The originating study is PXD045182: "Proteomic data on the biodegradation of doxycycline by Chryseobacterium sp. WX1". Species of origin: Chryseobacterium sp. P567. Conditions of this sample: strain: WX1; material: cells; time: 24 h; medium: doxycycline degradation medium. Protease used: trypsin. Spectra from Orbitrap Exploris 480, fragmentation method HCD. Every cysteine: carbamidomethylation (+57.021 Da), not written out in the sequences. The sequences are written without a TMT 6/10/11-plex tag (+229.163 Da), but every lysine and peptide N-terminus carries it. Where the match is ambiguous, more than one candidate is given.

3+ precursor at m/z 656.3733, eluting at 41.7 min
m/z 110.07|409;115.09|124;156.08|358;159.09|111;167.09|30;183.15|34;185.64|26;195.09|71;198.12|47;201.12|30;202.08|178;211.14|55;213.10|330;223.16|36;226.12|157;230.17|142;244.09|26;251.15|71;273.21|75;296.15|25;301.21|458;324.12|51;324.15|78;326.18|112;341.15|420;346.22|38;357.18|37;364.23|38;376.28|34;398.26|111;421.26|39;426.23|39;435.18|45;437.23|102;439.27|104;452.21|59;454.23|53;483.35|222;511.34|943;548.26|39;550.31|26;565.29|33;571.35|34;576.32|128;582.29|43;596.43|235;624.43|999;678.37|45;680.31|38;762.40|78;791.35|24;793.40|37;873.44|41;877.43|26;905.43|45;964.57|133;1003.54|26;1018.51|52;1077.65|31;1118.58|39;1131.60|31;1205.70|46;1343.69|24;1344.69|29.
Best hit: APLLPQDIQWHLIGH
Assignment confidence: 99%
PTMs: only the fixed ones
Calculated monoisotopic mass: 1966.0992 Da
Precursor mass error: -0.6 ppm
Neutral mass: 1966.098 Da
Peptide ends: one end was not made by the enzyme
Stretches of unproven order: P5-Q6
Explained peaks: 624.43 [b4+] | 511.34 [b3+] | 301.21 [b1+] | 341.15 [internal PQD] | 110.07 [immonium H] | 156.08 [y1+] | 213.10 [y2+] | 596.43 [a4+] | 483.35 [a3+] | 226.12 [internal PQ] | 230.17 [tag ion] | 964.57 [b7+] | 576.32 [y5+] | 326.18 [y3+] | 159.09 [immonium W] | 398.26 [b2+] | 439.27 [y4+] | 437.23 [internal WHL] | 324.15 [internal WH] | 762.40 [y6+] | 273.21 [a1+] | 195.09 [y2-H2O+] | 251.15 [internal HL] | 452.21 [internal QWH] | 211.14 [internal PL] | 454.23 [internal LPQD] | 198.12 [internal PQ-CO] | 1205.70 [b9+] | 582.29 [internal PQDIQ] | 873.44 [y7-NH3+] | 1118.58 [y9+] | 421.26 [y4-H2O+] | 364.23 [internal HLI] | 357.18 [internal QDI] | 223.16 [internal HL-CO] | 183.15 [internal PL-CO] | 565.29 [internal IQWH] | 1077.65 [b8+] | 1344.69 [y11+ iso1] | 244.09 [internal QD] | 550.31 [internal WHLI] | 1003.54 [y8+] | 296.15 [internal WH-CO] | 1343.69 [y11+]